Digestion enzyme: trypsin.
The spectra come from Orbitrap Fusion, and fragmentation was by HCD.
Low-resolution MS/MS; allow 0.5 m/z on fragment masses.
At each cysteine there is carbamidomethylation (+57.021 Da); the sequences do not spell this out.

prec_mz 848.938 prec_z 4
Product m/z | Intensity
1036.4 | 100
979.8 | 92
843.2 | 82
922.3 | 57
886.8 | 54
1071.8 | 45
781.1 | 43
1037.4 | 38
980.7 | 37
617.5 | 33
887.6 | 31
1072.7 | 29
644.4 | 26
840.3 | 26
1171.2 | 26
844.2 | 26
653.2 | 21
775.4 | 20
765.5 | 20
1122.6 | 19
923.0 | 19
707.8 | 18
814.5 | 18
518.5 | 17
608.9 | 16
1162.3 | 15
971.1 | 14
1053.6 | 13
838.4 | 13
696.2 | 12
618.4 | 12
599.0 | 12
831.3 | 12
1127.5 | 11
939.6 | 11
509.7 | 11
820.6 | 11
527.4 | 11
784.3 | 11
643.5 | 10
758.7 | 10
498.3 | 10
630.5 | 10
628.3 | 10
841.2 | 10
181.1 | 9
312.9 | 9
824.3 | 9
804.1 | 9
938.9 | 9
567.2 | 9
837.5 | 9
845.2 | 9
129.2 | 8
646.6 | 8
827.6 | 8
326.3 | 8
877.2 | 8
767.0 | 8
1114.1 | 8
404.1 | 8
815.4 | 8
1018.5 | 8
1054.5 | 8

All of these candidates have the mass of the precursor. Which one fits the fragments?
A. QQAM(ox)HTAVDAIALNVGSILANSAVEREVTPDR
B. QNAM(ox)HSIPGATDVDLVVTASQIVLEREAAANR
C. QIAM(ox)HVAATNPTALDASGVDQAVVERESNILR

Best fit: C
Matching b and y ions: 5 for A, 3 for B and 21 for C.

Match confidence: confident, 99%
What each peak is: 887.6 is y7, 643.5 is y11++, 814.5 is y14++, 843.2 is y15++, 886.8 is y16++, 922.3 is y17++, 979.8 is y18++, 1071.8 is y20++, 781.1 is y22+++, 696.2 is b6, 838.4 is b8, 939.6 is b9, 1053.6 is b10, 527.4 is b10++, 498.3 is y4-NH3, 1122.6 is y21++ or a11